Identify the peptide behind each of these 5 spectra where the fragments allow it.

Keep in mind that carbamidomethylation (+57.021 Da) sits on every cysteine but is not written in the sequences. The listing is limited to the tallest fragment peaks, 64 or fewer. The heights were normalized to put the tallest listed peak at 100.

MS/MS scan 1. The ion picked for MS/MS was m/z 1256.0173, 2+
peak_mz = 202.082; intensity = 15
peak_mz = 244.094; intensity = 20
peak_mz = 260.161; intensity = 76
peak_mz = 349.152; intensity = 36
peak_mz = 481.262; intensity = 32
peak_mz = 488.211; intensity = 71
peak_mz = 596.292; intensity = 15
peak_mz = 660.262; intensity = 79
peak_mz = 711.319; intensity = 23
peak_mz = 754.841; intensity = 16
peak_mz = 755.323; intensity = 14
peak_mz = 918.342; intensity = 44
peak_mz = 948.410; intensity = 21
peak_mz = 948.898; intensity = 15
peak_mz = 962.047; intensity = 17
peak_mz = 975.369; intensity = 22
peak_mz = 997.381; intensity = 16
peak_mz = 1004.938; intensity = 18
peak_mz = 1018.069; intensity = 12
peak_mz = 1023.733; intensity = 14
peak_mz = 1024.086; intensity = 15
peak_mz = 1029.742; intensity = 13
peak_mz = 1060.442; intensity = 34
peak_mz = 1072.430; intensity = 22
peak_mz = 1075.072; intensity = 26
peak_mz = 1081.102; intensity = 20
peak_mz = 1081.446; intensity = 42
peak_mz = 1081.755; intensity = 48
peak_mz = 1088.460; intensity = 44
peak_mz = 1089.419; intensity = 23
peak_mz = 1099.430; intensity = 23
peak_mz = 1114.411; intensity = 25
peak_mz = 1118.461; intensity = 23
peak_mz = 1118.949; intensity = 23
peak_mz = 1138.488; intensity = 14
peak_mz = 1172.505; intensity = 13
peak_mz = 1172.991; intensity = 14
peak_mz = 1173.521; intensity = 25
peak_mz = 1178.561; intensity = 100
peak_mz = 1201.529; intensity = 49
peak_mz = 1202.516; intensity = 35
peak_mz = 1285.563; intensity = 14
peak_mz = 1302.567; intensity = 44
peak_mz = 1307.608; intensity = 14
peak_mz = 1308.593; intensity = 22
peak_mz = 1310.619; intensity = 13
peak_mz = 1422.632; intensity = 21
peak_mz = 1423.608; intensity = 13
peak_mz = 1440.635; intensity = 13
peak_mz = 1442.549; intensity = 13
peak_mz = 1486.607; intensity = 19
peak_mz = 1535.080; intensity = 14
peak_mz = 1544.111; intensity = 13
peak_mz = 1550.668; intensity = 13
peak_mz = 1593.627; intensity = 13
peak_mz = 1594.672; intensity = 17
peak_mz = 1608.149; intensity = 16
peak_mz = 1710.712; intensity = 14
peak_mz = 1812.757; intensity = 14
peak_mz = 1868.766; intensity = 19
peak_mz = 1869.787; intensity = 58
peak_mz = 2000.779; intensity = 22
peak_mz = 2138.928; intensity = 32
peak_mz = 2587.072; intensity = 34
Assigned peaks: y3 (481.262), y4 (596.292), y5 (711.319), y9 (1178.561), y10 (1307.608), y11 (1422.632), y12 (1550.668), y13 (1710.712), y15 (1868.766), b2 (202.082), b3 (349.152), b9 (1089.419)
Match: NSFYMGTCQDEPEQLDDWNR[+6.0201]
Certainty: very high
Formula: C99[13C]6H149N29O39S2 | Calculated monoisotopic mass: 2510.0210 Da | Protein: Nuclear mitotic apparatus protein 1 (NUMA1, Q14980) | Residues: 1900-1919 | Measured neutral mass: 2510.020 Da

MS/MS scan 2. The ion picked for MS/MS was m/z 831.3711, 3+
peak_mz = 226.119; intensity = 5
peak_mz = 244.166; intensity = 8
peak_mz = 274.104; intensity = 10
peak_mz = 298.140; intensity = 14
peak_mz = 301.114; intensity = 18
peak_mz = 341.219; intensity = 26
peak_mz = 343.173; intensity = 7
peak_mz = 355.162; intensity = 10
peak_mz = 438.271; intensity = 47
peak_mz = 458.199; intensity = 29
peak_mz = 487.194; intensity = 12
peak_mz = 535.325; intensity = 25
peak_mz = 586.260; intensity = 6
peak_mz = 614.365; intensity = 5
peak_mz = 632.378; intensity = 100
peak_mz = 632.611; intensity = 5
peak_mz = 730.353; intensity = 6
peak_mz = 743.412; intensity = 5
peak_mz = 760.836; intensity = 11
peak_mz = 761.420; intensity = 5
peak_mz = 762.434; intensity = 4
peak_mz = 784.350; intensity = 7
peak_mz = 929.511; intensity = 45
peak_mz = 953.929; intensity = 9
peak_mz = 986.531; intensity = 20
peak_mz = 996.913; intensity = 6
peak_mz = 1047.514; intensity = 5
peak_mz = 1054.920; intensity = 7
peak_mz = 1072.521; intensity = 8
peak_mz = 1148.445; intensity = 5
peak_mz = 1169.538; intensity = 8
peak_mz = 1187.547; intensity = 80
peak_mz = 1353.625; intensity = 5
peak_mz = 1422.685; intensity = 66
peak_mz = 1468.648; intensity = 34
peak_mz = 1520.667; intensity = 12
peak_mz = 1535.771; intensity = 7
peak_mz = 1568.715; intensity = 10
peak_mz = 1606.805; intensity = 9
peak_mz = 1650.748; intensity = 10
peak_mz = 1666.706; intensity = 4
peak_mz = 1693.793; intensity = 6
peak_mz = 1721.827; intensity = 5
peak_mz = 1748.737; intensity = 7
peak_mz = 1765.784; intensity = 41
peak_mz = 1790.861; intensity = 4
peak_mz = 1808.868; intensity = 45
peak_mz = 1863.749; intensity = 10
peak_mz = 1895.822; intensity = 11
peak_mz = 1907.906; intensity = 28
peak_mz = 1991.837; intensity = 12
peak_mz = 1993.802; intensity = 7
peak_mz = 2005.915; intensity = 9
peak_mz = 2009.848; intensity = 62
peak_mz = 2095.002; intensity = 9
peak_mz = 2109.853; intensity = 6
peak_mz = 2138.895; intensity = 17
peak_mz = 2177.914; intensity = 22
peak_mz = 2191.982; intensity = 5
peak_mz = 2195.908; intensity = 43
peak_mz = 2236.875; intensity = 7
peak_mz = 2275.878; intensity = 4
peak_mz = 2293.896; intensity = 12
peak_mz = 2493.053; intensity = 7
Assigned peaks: y14 (1520.667), y14 2+ (760.836), y18 2+ (953.929), y19 (2005.915), y20 (2191.982), b3 (301.114), b4 (487.194), b5 (586.260), y14-H3PO4 (1422.685), y15-H3PO4 (1535.771), y16-H3PO4 (1606.805), y17-H3PO4 (1721.827), y18-H3PO4 (1808.868), y20-H3PO4 2+ (1047.514), b17-H2O (1765.784), b19-NH3 (2009.848), b20-NH3 (2138.895), internal SDA (274.104)
Match: DGQWVSDALPAAEGGS[+79.9663]R[+6.0201]DQEEGK[+4.0251]
Certainty: high
Formula: C93[13C]6H149[2H]4N30O43P | Calculated monoisotopic mass: 2491.0898 Da | Protein: Chromodomain-helicase-DNA-binding protein 1-like (CHD1L, Q86WJ1) | Residues: 547-569 | Measured neutral mass: 2491.091 Da

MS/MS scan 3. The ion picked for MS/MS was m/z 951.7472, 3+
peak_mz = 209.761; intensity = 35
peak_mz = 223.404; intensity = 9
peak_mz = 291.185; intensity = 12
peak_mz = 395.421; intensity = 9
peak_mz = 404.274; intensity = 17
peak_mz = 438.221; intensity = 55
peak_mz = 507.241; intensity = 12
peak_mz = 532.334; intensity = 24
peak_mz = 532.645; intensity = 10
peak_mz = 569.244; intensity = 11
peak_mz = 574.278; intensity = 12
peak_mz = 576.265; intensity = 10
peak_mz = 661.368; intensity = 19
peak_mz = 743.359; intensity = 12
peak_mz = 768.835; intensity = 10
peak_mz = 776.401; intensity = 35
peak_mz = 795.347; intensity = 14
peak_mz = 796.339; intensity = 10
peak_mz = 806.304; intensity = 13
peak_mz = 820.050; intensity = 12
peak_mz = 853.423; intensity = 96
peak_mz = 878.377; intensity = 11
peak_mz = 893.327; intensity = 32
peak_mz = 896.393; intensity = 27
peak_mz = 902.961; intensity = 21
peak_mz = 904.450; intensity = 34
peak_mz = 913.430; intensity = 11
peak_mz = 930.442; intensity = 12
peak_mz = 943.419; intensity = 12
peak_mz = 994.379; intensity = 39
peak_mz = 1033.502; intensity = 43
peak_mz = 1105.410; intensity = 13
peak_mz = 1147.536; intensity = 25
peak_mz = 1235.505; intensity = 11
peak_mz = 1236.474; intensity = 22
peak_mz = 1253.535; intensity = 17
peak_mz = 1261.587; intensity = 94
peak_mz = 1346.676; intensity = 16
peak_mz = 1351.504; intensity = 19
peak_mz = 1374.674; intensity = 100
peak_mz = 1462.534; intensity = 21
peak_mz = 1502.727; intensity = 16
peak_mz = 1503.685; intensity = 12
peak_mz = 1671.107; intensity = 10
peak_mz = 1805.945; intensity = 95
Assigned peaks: y3 (438.221), y6 (806.304), y7 (893.327), y8 (994.379), y10 (1236.474), y11 (1351.504), b2 (291.185), b3 (404.274), b4 (532.334), b5 (661.368), b6 (776.401), b7 (904.450), b8 (1033.502), b9 (1147.536), b9 2+ (574.278), b10 (1261.587), b11 (1374.674), b12 (1502.727), b15 2+ (930.442), y4-H3PO4 (507.241), y7-H3PO4 (795.347), y8-H3PO4 (896.393), y9-NH3 (1105.410), y11-H3PO4 (1253.535), y12-NH3 (1462.534), b12-NH3 2+ (743.359), a11 (1346.676)
Match: R[+6.0201]QLQEDQENNLQDNQTSNSS[+79.9663]PCR[+6.0201]
Certainty: high
Formula: C94[13C]12H174N39O49PS | Calculated monoisotopic mass: 2852.2183 Da | Protein: PHD finger protein 3 (PHF3, Q92576) | Residues: 1595-1617 | Measured neutral mass: 2852.220 Da

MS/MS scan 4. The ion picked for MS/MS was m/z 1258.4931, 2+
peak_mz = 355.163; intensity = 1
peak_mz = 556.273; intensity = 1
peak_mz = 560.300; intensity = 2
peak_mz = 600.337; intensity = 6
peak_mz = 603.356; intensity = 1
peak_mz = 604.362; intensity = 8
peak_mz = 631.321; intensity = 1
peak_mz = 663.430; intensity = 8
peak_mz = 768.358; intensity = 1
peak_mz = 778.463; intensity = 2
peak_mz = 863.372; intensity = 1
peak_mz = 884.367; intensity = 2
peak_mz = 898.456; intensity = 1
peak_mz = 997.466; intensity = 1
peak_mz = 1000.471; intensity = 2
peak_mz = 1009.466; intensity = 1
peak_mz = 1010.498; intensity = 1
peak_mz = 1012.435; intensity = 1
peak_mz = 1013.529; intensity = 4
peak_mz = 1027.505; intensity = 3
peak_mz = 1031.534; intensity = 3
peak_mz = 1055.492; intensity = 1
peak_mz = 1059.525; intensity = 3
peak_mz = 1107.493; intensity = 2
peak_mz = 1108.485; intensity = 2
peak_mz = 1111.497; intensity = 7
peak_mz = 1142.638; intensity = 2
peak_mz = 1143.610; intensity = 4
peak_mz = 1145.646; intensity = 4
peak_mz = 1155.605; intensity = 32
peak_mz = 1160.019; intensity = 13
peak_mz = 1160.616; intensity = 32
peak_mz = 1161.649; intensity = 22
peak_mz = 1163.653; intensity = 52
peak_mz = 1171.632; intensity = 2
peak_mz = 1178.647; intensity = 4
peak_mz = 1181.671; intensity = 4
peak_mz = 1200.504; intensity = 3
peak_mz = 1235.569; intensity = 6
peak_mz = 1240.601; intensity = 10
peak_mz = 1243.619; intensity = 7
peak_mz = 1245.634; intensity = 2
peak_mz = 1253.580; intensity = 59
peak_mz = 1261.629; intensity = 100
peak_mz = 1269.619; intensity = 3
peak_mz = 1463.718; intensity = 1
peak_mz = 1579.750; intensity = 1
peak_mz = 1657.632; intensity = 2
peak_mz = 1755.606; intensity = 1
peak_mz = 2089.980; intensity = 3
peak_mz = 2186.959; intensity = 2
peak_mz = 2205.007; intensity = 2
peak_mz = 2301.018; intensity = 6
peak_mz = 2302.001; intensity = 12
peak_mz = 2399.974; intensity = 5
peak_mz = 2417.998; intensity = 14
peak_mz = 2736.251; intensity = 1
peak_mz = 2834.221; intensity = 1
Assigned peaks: y5 (663.430), y6 (778.463), y12 (1579.750), b15-H3PO4 (1755.606)
Match: DDS[+79.9663]HSAEDS[+79.9663]EDEK[+4.0251]EDHK[+4.0251]NVR[+6.0201]
Certainty: very low
Next best: DDSHS[+79.9663]AEDS[+79.9663]EDEK[+4.0251]EDHK[+4.0251]NVR[+6.0201] (very low); DDS[+79.9663]HS[+79.9663]AEDSEDEK[+4.0251]EDHK[+4.0251]NVR[+6.0201] (very low)
The site of the modification is ambiguous.
Measured neutral mass: 2514.972 Da

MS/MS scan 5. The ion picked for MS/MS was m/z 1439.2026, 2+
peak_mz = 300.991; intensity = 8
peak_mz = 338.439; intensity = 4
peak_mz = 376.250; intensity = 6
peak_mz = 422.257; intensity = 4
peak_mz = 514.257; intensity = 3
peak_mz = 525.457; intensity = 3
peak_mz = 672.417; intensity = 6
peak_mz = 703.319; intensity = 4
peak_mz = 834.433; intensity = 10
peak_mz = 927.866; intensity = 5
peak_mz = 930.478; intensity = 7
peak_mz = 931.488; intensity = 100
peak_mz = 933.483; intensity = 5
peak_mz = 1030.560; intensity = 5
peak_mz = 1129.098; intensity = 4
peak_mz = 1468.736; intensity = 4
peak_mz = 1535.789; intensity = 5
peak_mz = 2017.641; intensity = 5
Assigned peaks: y4 (422.257), y8 (834.433), y9 (931.488), y10 (1030.560), b5 (514.257)
Match: EAEALLQSMGLTPES[+79.9663]PIVPPPMSPSSK[+4.0251]
Certainty: low
Next best: EAEALLQSMGLT[+79.9663]PESPIVPPPMSPSSK[+4.0251] (very low)
The site of the modification is ambiguous.
Measured neutral mass: 2876.391 Da

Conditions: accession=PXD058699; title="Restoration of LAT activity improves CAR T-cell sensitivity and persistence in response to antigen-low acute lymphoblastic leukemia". Species of origin: Homo sapiens. Proteins were proteolysed with trypsin. Instrument for these spectra: Q Exactive HF-X. Multiply charged fragments may be listed at their singly charged m/z, since the data were charge-deconvoluted.